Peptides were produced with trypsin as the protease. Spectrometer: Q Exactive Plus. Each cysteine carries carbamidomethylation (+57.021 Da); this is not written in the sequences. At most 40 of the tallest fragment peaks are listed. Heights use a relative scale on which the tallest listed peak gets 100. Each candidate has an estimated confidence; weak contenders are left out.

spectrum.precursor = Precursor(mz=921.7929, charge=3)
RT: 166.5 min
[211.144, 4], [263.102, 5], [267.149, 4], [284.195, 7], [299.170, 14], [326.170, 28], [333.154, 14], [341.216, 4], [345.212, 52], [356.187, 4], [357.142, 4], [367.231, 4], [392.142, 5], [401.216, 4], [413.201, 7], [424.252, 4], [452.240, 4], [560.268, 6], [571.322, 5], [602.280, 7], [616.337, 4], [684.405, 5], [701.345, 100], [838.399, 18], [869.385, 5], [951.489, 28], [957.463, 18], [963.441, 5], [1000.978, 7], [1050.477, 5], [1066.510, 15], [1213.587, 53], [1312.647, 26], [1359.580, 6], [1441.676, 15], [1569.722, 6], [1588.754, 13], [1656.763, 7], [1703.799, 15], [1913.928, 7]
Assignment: GLLGQFFSPLDFEVFDLHPGSDPTK
Confidence: almost certain, 99%
Explained intensity: 86%; Backbone bonds with an ion: 15 of 24; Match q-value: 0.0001; Measured neutral mass: 2762.357 Da; Residues whose order the peaks leave open: G1-L3, Q5-F6, P9-L10, P19-D22, P23-K25
Fragment ions: {"211.144": "int PL", "263.102": "int DF", "284.195": "b3", "299.170": "int LGQ", "326.170": "int PLD", "333.154": "int GQF", "341.216": "b4", "345.212": "y3", "357.142": "int PGSD", "392.142": "int DFE", "413.201": "int SPLD", "602.280": "int PLDFE", "616.337": "b6", "701.345": "y7", "838.399": "y8", "951.489": "y9", "957.463": "y17++", "1000.978": "y18++", "1066.510": "y10", "1213.587": "y11", "1312.647": "y12", "1441.676": "y13", "1588.754": "y14", "1703.799": "y15", "1913.928": "y17"}